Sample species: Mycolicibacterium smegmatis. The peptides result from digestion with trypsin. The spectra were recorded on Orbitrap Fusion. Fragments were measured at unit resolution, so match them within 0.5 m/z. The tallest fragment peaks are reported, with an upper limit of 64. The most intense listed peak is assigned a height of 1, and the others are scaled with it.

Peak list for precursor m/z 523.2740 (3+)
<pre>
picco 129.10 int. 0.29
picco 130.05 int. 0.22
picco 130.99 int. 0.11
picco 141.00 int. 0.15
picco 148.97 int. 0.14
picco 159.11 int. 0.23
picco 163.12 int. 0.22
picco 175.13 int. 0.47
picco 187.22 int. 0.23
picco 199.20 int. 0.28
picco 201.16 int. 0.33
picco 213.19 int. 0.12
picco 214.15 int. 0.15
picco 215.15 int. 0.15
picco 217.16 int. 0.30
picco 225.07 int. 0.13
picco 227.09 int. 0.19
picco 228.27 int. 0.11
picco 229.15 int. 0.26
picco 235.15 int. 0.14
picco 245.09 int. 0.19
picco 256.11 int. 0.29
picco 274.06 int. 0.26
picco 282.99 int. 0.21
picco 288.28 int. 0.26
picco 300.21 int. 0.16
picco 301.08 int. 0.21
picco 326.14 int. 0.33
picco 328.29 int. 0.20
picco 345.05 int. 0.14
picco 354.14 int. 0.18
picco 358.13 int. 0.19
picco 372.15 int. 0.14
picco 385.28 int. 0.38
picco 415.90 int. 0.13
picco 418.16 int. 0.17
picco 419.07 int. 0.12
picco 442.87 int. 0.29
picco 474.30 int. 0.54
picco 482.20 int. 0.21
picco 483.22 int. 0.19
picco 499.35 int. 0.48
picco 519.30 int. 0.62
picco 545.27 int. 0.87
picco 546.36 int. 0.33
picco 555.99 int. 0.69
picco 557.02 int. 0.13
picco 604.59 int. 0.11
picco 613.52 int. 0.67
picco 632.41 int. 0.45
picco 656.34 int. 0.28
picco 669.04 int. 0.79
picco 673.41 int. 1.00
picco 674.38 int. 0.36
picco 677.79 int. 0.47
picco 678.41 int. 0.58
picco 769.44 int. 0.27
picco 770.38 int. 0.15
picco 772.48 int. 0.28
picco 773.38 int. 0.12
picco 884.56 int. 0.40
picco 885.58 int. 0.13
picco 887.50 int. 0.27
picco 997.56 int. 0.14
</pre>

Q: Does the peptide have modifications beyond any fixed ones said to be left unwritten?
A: No, there is none to report.

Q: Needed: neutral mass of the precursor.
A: 1566.800 Da, from (m/z − 1.00728) × 3.

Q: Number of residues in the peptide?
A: Residue count: 15.

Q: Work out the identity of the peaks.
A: [(175.13, "y1 +R"), (274.06, "y2 +V"), (418.16, "y4 +SG"), (519.30, "y5 +T"), (632.41, "y6 +I"), (769.44, "y7 +H"), (385.28, "y7++"), (884.56, "y8 +D"), (442.87, "y8++"), (997.56, "y9 +L"), (499.35, "y9++"), (555.99, "y10++ +L"), (613.52, "y11++ +D"), (677.79, "y12++ +E"), (214.15, "b3 +GGV"), (256.11, "y2-H2O"), (770.38, "y7 iso1"), (885.58, "y8 iso1")]

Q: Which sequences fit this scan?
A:
1) GGVEDLLDHITSGVR, 99%

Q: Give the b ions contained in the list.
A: b3.

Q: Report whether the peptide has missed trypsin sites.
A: No missed cleavages.

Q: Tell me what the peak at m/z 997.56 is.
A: m/z: 997.56 | Ion: y9 | Description: the last 9 residues (LDHITSGVR), charge 1+

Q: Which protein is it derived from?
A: GMP reductase (guaB1, A0QYE8), residues 426 to 440.